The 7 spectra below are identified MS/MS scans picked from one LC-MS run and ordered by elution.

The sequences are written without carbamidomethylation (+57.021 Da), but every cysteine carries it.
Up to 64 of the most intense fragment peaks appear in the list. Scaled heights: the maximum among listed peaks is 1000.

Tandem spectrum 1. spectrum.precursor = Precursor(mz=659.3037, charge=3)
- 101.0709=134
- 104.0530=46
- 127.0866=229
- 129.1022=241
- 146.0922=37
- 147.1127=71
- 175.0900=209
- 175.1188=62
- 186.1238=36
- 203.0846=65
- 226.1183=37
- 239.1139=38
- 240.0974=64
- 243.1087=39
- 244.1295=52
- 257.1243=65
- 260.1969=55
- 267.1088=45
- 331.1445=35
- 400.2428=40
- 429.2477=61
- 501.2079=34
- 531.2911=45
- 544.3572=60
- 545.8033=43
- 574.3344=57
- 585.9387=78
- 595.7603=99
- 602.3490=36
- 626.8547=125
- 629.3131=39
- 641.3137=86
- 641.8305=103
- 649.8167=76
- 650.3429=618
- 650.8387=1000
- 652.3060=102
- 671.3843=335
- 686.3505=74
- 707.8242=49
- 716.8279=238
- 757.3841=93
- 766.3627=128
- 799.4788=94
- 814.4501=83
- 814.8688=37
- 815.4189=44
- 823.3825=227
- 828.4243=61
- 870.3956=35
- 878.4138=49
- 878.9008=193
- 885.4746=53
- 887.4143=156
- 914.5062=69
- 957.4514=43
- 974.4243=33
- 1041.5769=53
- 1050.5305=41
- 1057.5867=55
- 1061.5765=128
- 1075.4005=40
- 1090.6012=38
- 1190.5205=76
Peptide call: AMQNVELSENNGCRPEK (0.90)
Bond coverage: 7 of 16
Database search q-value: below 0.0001
Precursor neutral mass: 1974.889 Da
Fragment matches:
- 101.0709=134 imm Q
- 104.0530=46 imm M
- 127.0866=229 unassigned
- 129.1022=241 y1-H2O
- 146.0922=37 unassigned
- 147.1127=71 y1
- 175.0900=209 a2
- 175.1188=62 unassigned
- 186.1238=36 unassigned
- 203.0846=65 b2
- 226.1183=37 unassigned
- 239.1139=38 unassigned
- 240.0974=64 unassigned
- 243.1087=39 unassigned
- 244.1295=52 unassigned
- 257.1243=65 unassigned
- 260.1969=55 unassigned
- 267.1088=45 unassigned
- 331.1445=35 b3
- 400.2428=40 unassigned
- 429.2477=61 unassigned
- 501.2079=34 unassigned
- 531.2911=45 unassigned
- 544.3572=60 unassigned
- 545.8033=43 unassigned
- 574.3344=57 unassigned
- 585.9387=78 unassigned
- 595.7603=99 y10(2+)
- 602.3490=36 unassigned
- 626.8547=125 unassigned
- 629.3131=39 unassigned
- 641.3137=86 unassigned
- 641.8305=103 unassigned
- 649.8167=76 unassigned
- 650.3429=618 unassigned
- 650.8387=1000 unassigned
- 652.3060=102 y11(2+)
- 671.3843=335 unassigned
- 686.3505=74 unassigned
- 707.8242=49 y12-H2O(2+)
- 716.8279=238 y12(2+)
- 757.3841=93 unassigned
- 766.3627=128 y13(2+)
- 799.4788=94 unassigned
- 814.4501=83 unassigned
- 814.8688=37 y14-NH3(2+)
- 815.4189=44 unassigned
- 823.3825=227 y14(2+)
- 828.4243=61 unassigned
- 870.3956=35 unassigned
- 878.4138=49 y15-H2O(2+)
- 878.9008=193 y15-NH3(2+)
- 885.4746=53 unassigned
- 887.4143=156 y15(2+)
- 914.5062=69 unassigned
- 957.4514=43 unassigned
- 974.4243=33 unassigned
- 1041.5769=53 unassigned
- 1050.5305=41 unassigned
- 1057.5867=55 unassigned
- 1061.5765=128 unassigned
- 1075.4005=40 unassigned
- 1090.6012=38 unassigned
- 1190.5205=76 y10
Another precursor seems to contribute: QQFDKPSVVNR [z=2] - 175.1188 y1 | 257.1243 b2 | 574.3344 y5 | 671.3843 y6 | 799.4788 y7 | 914.5062 y8 | 1061.5765 y9

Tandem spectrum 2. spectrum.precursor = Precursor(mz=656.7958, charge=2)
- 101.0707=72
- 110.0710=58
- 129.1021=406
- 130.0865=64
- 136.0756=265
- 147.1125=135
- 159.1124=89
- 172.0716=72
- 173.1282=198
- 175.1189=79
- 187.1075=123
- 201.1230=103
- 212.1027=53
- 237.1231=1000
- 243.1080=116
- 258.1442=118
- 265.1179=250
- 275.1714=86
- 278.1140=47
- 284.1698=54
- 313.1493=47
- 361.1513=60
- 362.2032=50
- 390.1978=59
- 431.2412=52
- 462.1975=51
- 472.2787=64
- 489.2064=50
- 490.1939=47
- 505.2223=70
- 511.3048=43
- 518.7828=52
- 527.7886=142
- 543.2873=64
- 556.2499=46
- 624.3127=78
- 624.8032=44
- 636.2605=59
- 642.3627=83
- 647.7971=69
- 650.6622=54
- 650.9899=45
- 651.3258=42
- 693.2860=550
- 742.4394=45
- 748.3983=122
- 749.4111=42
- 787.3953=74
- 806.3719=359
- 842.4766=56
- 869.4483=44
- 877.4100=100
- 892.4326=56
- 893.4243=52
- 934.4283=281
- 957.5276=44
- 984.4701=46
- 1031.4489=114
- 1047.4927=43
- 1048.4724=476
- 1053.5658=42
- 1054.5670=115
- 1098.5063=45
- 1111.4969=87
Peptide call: TYNGAIGMDDQK (0.99)
Bond coverage: 10 of 11
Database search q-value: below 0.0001
Precursor neutral mass: 1311.577 Da
Fragment matches:
- 101.0707=72 imm Q
- 110.0710=58 unassigned
- 129.1021=406 y1-H2O
- 130.0865=64 y1-NH3
- 136.0756=265 imm Y
- 147.1125=135 y1
- 159.1124=89 unassigned
- 172.0716=72 internal NG
- 173.1282=198 unassigned
- 175.1189=79 unassigned
- 187.1075=123 unassigned
- 201.1230=103 unassigned
- 212.1027=53 unassigned
- 237.1231=1000 a2
- 243.1080=116 internal NGA
- 258.1442=118 y2-NH3
- 265.1179=250 b2
- 275.1714=86 y2
- 278.1140=47 internal YN
- 284.1698=54 unassigned
- 313.1493=47 unassigned
- 361.1513=60 b3-H2O
- 362.2032=50 unassigned
- 390.1978=59 y3
- 431.2412=52 unassigned
- 462.1975=51 unassigned
- 472.2787=64 unassigned
- 489.2064=50 b5-H2O
- 490.1939=47 b5-NH3
- 505.2223=70 y4
- 511.3048=43 unassigned
- 518.7828=52 unassigned
- 527.7886=142 unassigned
- 543.2873=64 unassigned
- 556.2499=46 unassigned
- 624.3127=78 unassigned
- 624.8032=44 unassigned
- 636.2605=59 y5
- 642.3627=83 unassigned
- 647.7971=69 unassigned
- 650.6622=54 unassigned
- 650.9899=45 unassigned
- 651.3258=42 unassigned
- 693.2860=550 y6
- 742.4394=45 unassigned
- 748.3983=122 unassigned
- 749.4111=42 unassigned
- 787.3953=74 unassigned
- 806.3719=359 y7
- 842.4766=56 unassigned
- 869.4483=44 unassigned
- 877.4100=100 y8
- 892.4326=56 unassigned
- 893.4243=52 unassigned
- 934.4283=281 y9
- 957.5276=44 unassigned
- 984.4701=46 unassigned
- 1031.4489=114 y10-NH3
- 1047.4927=43 unassigned
- 1048.4724=476 y10
- 1053.5658=42 unassigned
- 1054.5670=115 unassigned
- 1098.5063=45 unassigned
- 1111.4969=87 unassigned

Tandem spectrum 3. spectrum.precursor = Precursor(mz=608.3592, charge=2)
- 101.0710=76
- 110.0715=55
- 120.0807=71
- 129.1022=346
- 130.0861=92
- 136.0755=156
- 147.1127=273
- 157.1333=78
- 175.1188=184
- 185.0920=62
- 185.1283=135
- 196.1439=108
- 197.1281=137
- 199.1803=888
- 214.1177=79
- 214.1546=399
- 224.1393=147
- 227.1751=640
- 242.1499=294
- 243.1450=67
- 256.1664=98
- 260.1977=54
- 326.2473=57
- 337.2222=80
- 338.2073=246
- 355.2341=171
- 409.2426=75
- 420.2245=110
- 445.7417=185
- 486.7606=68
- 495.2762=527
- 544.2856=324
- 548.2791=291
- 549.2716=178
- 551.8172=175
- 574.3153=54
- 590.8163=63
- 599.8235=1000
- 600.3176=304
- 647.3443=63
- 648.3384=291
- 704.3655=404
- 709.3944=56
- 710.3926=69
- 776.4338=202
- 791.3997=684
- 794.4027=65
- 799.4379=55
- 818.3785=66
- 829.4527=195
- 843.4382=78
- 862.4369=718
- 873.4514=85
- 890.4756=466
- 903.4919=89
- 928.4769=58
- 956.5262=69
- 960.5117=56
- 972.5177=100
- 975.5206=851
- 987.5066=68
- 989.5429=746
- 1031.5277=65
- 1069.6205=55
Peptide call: LIVNKVECIK (0.99)
Bond coverage: 9 of 9
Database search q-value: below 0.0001
Precursor neutral mass: 1214.704 Da
Fragment matches:
- 101.0710=76 unassigned
- 110.0715=55 unassigned
- 120.0807=71 unassigned
- 129.1022=346 y1-H2O
- 130.0861=92 y1-NH3
- 136.0755=156 unassigned
- 147.1127=273 y1
- 157.1333=78 unassigned
- 175.1188=184 unassigned
- 185.0920=62 unassigned
- 185.1283=135 unassigned
- 196.1439=108 unassigned
- 197.1281=137 unassigned
- 199.1803=888 a2
- 214.1177=79 unassigned
- 214.1546=399 unassigned
- 224.1393=147 unassigned
- 227.1751=640 b2
- 242.1499=294 unassigned
- 243.1450=67 unassigned
- 256.1664=98 unassigned
- 260.1977=54 y2
- 326.2473=57 b3
- 337.2222=80 unassigned
- 338.2073=246 unassigned
- 355.2341=171 unassigned
- 409.2426=75 unassigned
- 420.2245=110 y3
- 445.7417=185 y7(2+)
- 486.7606=68 y8-NH3(2+)
- 495.2762=527 y8(2+)
- 544.2856=324 unassigned
- 548.2791=291 unassigned
- 549.2716=178 y4
- 551.8172=175 y9(2+)
- 574.3153=54 unassigned
- 590.8163=63 unassigned
- 599.8235=1000 unassigned
- 600.3176=304 unassigned
- 647.3443=63 unassigned
- 648.3384=291 y5
- 704.3655=404 unassigned
- 709.3944=56 unassigned
- 710.3926=69 unassigned
- 776.4338=202 y6
- 791.3997=684 unassigned
- 794.4027=65 unassigned
- 799.4379=55 unassigned
- 818.3785=66 unassigned
- 829.4527=195 unassigned
- 843.4382=78 unassigned
- 862.4369=718 unassigned
- 873.4514=85 y7-NH3
- 890.4756=466 y7
- 903.4919=89 unassigned
- 928.4769=58 unassigned
- 956.5262=69 b8
- 960.5117=56 unassigned
- 972.5177=100 y8-NH3
- 975.5206=851 unassigned
- 987.5066=68 unassigned
- 989.5429=746 y8
- 1031.5277=65 unassigned
- 1069.6205=55 unassigned
Another precursor seems to contribute: QLLASGVGQTSR [z=2] - 175.1188 y1 | 242.1499 b2 | 355.2341 b3 | 548.2791 y5 | 647.3443 y6 | 704.3655 y7 | 791.3997 y8 | 862.4369 y9 | 975.5206 y10

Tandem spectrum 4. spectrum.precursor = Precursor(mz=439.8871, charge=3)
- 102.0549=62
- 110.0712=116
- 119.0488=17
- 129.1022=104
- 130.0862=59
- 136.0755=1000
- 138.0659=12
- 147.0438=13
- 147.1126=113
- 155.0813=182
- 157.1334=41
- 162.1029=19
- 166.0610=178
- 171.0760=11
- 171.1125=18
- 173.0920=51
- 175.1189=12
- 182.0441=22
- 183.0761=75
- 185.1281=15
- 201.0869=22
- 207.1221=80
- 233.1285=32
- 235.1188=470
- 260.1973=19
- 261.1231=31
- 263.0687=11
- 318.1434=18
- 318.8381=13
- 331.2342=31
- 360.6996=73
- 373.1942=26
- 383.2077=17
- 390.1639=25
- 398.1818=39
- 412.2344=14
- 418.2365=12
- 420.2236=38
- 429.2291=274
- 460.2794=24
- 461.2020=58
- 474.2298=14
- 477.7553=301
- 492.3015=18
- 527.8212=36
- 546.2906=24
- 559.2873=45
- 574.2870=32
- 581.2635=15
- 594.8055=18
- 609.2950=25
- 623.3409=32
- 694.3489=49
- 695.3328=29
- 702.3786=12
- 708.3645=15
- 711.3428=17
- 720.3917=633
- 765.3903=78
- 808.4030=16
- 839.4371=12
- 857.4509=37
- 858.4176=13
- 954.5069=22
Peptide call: EAYPHPYEALK (0.99)
Bond coverage: 10 of 10
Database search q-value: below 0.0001
Precursor neutral mass: 1316.639 Da
Fragment matches:
- 102.0549=62 a1
- 110.0712=116 imm H
- 119.0488=17 unassigned
- 129.1022=104 y1-H2O
- 130.0862=59 y1-NH3
- 136.0755=1000 imm Y
- 138.0659=12 unassigned
- 147.0438=13 unassigned
- 147.1126=113 y1
- 155.0813=182 unassigned
- 157.1334=41 internal AL-CO
- 162.1029=19 unassigned
- 166.0610=178 unassigned
- 171.0760=11 unassigned
- 171.1125=18 unassigned
- 173.0920=51 a2
- 175.1189=12 unassigned
- 182.0441=22 unassigned
- 183.0761=75 b2-H2O
- 185.1281=15 internal AL
- 201.0869=22 b2
- 207.1221=80 internal PH-CO
- 233.1285=32 internal YP-CO
- 235.1188=470 internal PH
- 260.1973=19 y2
- 261.1231=31 internal YP
- 263.0687=11 unassigned
- 318.1434=18 unassigned
- 318.8381=13 y8(3+)
- 331.2342=31 y3
- 360.6996=73 y6(2+)
- 373.1942=26 y9(3+)
- 383.2077=17 unassigned
- 390.1639=25 internal PYE
- 398.1818=39 internal YPH
- 412.2344=14 unassigned
- 418.2365=12 unassigned
- 420.2236=38 y7-H2O(2+)
- 429.2291=274 y7(2+)
- 460.2794=24 y4
- 461.2020=58 b4
- 474.2298=14 unassigned
- 477.7553=301 y8(2+)
- 492.3015=18 unassigned
- 527.8212=36 unassigned
- 546.2906=24 unassigned
- 559.2873=45 y9(2+)
- 574.2870=32 internal PYEAL
- 581.2635=15 unassigned
- 594.8055=18 y10(2+)
- 609.2950=25 unassigned
- 623.3409=32 y5
- 694.3489=49 unassigned
- 695.3328=29 unassigned
- 702.3786=12 y6-H2O
- 708.3645=15 unassigned
- 711.3428=17 unassigned
- 720.3917=633 y6
- 765.3903=78 unassigned
- 808.4030=16 unassigned
- 839.4371=12 y7-H2O
- 857.4509=37 y7
- 858.4176=13 unassigned
- 954.5069=22 y8

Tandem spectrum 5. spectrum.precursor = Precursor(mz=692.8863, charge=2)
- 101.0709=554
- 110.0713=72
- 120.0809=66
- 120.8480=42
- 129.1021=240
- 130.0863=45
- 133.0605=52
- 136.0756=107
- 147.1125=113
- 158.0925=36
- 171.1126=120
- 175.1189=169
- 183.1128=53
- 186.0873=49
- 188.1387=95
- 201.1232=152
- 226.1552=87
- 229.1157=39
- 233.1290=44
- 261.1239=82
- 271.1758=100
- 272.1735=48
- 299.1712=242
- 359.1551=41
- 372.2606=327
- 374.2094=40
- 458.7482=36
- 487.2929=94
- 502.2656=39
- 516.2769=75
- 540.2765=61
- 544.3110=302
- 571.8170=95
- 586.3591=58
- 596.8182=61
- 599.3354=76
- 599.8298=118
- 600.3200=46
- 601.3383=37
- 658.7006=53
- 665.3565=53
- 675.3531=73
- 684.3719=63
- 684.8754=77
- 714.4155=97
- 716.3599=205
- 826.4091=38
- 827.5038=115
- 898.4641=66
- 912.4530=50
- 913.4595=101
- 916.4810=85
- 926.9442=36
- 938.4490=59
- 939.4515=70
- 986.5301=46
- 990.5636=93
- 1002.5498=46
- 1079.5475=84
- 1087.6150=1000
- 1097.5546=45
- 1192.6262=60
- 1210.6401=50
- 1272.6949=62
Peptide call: LEREQLEQALR (0.90)
Bond coverage: 5 of 10
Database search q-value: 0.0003
Precursor neutral mass: 1383.758 Da
Fragment matches:
- 101.0709=554 imm Q
- 110.0713=72 unassigned
- 120.0809=66 unassigned
- 120.8480=42 unassigned
- 129.1021=240 unassigned
- 130.0863=45 unassigned
- 133.0605=52 unassigned
- 136.0756=107 unassigned
- 147.1125=113 unassigned
- 158.0925=36 y1-NH3
- 171.1126=120 unassigned
- 175.1189=169 y1
- 183.1128=53 unassigned
- 186.0873=49 unassigned
- 188.1387=95 unassigned
- 201.1232=152 unassigned
- 226.1552=87 unassigned
- 229.1157=39 unassigned
- 233.1290=44 unassigned
- 261.1239=82 unassigned
- 271.1758=100 y2-NH3
- 272.1735=48 unassigned
- 299.1712=242 unassigned
- 359.1551=41 unassigned
- 372.2606=327 unassigned
- 374.2094=40 unassigned
- 458.7482=36 unassigned
- 487.2929=94 y4
- 502.2656=39 unassigned
- 516.2769=75 unassigned
- 540.2765=61 b9-H2O(2+)
- 544.3110=302 unassigned
- 571.8170=95 y9(2+)
- 586.3591=58 unassigned
- 596.8182=61 b10-H2O(2+)
- 599.3354=76 unassigned
- 599.8298=118 unassigned
- 600.3200=46 unassigned
- 601.3383=37 unassigned
- 658.7006=53 unassigned
- 665.3565=53 unassigned
- 675.3531=73 unassigned
- 684.3719=63 precursor-NH3(2+)
- 684.8754=77 precursor-NH3(2+) M+1
- 714.4155=97 unassigned
- 716.3599=205 unassigned
- 826.4091=38 unassigned
- 827.5038=115 unassigned
- 898.4641=66 b7
- 912.4530=50 unassigned
- 913.4595=101 unassigned
- 916.4810=85 unassigned
- 926.9442=36 unassigned
- 938.4490=59 unassigned
- 939.4515=70 unassigned
- 986.5301=46 y8
- 990.5636=93 unassigned
- 1002.5498=46 unassigned
- 1079.5475=84 b9-H2O
- 1087.6150=1000 unassigned
- 1097.5546=45 b9
- 1192.6262=60 b10-H2O
- 1210.6401=50 b10
- 1272.6949=62 unassigned

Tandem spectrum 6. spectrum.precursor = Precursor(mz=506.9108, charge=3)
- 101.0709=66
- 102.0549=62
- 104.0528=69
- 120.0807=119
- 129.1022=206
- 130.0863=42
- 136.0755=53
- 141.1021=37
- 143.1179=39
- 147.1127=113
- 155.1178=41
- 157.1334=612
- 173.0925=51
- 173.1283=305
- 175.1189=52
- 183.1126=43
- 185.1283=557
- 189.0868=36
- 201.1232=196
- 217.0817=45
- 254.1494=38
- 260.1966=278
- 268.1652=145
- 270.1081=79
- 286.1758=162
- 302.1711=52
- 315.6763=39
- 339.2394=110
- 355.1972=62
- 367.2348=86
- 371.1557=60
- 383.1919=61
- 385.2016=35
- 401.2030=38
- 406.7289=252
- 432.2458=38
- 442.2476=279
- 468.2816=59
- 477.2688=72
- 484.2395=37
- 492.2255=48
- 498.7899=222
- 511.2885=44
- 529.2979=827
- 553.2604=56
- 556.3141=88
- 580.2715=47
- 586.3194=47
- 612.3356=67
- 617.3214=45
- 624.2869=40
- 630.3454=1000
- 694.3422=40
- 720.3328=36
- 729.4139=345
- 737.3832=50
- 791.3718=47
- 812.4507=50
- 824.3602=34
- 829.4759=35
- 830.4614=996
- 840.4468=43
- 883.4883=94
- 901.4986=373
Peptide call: SELAQAQADLANCK (0.90)
Bond coverage: 6 of 13
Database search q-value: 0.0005
Precursor neutral mass: 1517.711 Da
Fragment matches:
- 101.0709=66 imm Q
- 102.0549=62 imm E
- 104.0528=69 unassigned
- 120.0807=119 unassigned
- 129.1022=206 y1-H2O
- 130.0863=42 y1-NH3
- 136.0755=53 unassigned
- 141.1021=37 unassigned
- 143.1179=39 unassigned
- 147.1127=113 y1
- 155.1178=41 unassigned
- 157.1334=612 unassigned
- 173.0925=51 unassigned
- 173.1283=305 unassigned
- 175.1189=52 unassigned
- 183.1126=43 unassigned
- 185.1283=557 unassigned
- 189.0868=36 a2
- 201.1232=196 unassigned
- 217.0817=45 b2
- 254.1494=38 unassigned
- 260.1966=278 unassigned
- 268.1652=145 unassigned
- 270.1081=79 unassigned
- 286.1758=162 unassigned
- 302.1711=52 a3
- 315.6763=39 unassigned
- 339.2394=110 unassigned
- 355.1972=62 unassigned
- 367.2348=86 unassigned
- 371.1557=60 unassigned
- 383.1919=61 b4-H2O
- 385.2016=35 unassigned
- 401.2030=38 b4
- 406.7289=252 unassigned
- 432.2458=38 unassigned
- 442.2476=279 unassigned
- 468.2816=59 unassigned
- 477.2688=72 unassigned
- 484.2395=37 unassigned
- 492.2255=48 y4
- 498.7899=222 unassigned
- 511.2885=44 unassigned
- 529.2979=827 unassigned
- 553.2604=56 unassigned
- 556.3141=88 unassigned
- 580.2715=47 unassigned
- 586.3194=47 unassigned
- 612.3356=67 unassigned
- 617.3214=45 unassigned
- 624.2869=40 unassigned
- 630.3454=1000 unassigned
- 694.3422=40 unassigned
- 720.3328=36 y6
- 729.4139=345 unassigned
- 737.3832=50 unassigned
- 791.3718=47 y7
- 812.4507=50 unassigned
- 824.3602=34 unassigned
- 829.4759=35 unassigned
- 830.4614=996 unassigned
- 840.4468=43 unassigned
- 883.4883=94 unassigned
- 901.4986=373 unassigned
Another precursor seems to contribute: LATVTPGDLK [z=2] - 185.1283 b2 | 260.1966 y2 | 286.1758 b3 | 432.2458 y4 | 529.2979 y5 | 630.3454 y6 | 729.4139 y7 | 830.4614 y8 | 901.4986 y9

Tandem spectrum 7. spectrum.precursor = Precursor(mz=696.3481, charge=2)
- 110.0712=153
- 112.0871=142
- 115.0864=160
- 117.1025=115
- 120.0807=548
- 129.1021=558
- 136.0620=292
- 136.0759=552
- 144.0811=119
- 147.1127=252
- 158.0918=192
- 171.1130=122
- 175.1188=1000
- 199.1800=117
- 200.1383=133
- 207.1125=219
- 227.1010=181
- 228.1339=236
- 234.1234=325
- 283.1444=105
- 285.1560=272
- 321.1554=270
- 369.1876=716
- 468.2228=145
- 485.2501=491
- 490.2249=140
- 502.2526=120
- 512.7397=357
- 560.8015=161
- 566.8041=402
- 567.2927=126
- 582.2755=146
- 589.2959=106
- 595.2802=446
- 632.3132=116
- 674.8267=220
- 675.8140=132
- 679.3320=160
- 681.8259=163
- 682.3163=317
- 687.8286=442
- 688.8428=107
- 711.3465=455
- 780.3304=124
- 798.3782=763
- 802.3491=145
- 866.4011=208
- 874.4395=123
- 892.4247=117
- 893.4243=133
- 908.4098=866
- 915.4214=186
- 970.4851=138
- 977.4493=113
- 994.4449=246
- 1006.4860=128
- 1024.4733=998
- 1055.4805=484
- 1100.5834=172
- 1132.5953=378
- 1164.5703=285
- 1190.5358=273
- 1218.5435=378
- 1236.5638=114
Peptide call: LGNIQNYVNNDK (0.90)
Bond coverage: 6 of 11
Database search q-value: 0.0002
Precursor neutral mass: 1390.682 Da
Fragment matches:
- 110.0712=153 unassigned
- 112.0871=142 unassigned
- 115.0864=160 unassigned
- 117.1025=115 unassigned
- 120.0807=548 unassigned
- 129.1021=558 y1-H2O
- 136.0620=292 unassigned
- 136.0759=552 imm Y
- 144.0811=119 unassigned
- 147.1127=252 y1
- 158.0918=192 unassigned
- 171.1130=122 b2
- 175.1188=1000 unassigned
- 199.1800=117 unassigned
- 200.1383=133 unassigned
- 207.1125=219 unassigned
- 227.1010=181 unassigned
- 228.1339=236 unassigned
- 234.1234=325 unassigned
- 283.1444=105 unassigned
- 285.1560=272 b3
- 321.1554=270 unassigned
- 369.1876=716 unassigned
- 468.2228=145 unassigned
- 485.2501=491 unassigned
- 490.2249=140 y4
- 502.2526=120 unassigned
- 512.7397=357 unassigned
- 560.8015=161 unassigned
- 566.8041=402 unassigned
- 567.2927=126 unassigned
- 582.2755=146 unassigned
- 589.2959=106 y5
- 595.2802=446 unassigned
- 632.3132=116 unassigned
- 674.8267=220 unassigned
- 675.8140=132 unassigned
- 679.3320=160 unassigned
- 681.8259=163 unassigned
- 682.3163=317 unassigned
- 687.8286=442 precursor-NH3(2+)
- 688.8428=107 unassigned
- 711.3465=455 unassigned
- 780.3304=124 unassigned
- 798.3782=763 unassigned
- 802.3491=145 unassigned
- 866.4011=208 y7
- 874.4395=123 unassigned
- 892.4247=117 unassigned
- 893.4243=133 unassigned
- 908.4098=866 unassigned
- 915.4214=186 unassigned
- 970.4851=138 unassigned
- 977.4493=113 unassigned
- 994.4449=246 unassigned
- 1006.4860=128 unassigned
- 1024.4733=998 unassigned
- 1055.4805=484 unassigned
- 1100.5834=172 unassigned
- 1132.5953=378 unassigned
- 1164.5703=285 unassigned
- 1190.5358=273 unassigned
- 1218.5435=378 unassigned
- 1236.5638=114 unassigned

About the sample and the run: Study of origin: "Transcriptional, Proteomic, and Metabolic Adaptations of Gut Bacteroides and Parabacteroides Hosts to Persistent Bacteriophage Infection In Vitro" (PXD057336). Digestion: trypsin. Run on Orbitrap Exploris 480, fragmented with HCD.